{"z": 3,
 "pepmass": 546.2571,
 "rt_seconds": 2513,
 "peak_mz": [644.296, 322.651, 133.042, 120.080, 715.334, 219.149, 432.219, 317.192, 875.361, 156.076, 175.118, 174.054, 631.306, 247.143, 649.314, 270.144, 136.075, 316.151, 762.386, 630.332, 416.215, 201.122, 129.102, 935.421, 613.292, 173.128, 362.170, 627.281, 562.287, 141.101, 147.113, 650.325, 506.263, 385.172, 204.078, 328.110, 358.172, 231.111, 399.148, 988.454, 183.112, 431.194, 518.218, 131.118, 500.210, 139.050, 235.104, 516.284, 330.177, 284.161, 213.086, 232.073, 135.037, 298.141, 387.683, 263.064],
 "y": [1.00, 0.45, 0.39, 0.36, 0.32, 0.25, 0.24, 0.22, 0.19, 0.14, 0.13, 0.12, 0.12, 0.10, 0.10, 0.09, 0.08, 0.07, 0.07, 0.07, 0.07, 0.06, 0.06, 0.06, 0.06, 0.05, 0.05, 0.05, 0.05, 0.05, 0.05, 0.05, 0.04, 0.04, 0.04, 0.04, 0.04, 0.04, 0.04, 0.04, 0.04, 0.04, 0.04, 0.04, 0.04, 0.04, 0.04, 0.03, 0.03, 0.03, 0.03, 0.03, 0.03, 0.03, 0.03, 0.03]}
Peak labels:
y1 +R 175.12
y3 +AA 317.19
y4 +D 432.22
y6 +PD 644.30
y6++ 322.65
y7 +A 715.33
y7++ 358.17
y8 +C(cam) 875.36
y9 +L 988.45
b2 +FV 247.14
b3 +D 362.17
b5 +SL 562.29
b6 +S 649.31
y6-NH3 627.28
b4-H2O 431.19
b6-H2O 631.31
a2 219.15
SL-CO internal 173.13
SL-H2O internal 183.11
SL internal 201.12
C(cam)A-CO internal 204.08
PD internal 213.09
C(cam)A internal 232.07
DSL-H2O internal 298.14
DSL internal 316.15
PDD internal 328.11
APDD internal 399.15
imm F 120.08
imm C(cam) 133.04
ID: FVDSLSLC(cam)APDDAAR
Chance of being right: 99%
Other candidates: none found
Chemical formula: C69H109N19O25S
Calculated mass: 1635.7563 Da
Cleavages seen: 10 of 14
Organism: Caenorhabditis elegans
Neutral mass: 1635.749 Da

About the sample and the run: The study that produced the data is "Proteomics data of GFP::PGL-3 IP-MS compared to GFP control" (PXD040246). The biological source of the sample is Caenorhabditis elegans. Conditions of this sample: material: embryos; treatment: heat stress (26 °C); extract: GFP-Trap immunoprecipitation. The proteins had been digested by trypsin. Recorded with HCD fragmentation (instrument: Orbitrap Exploris 480).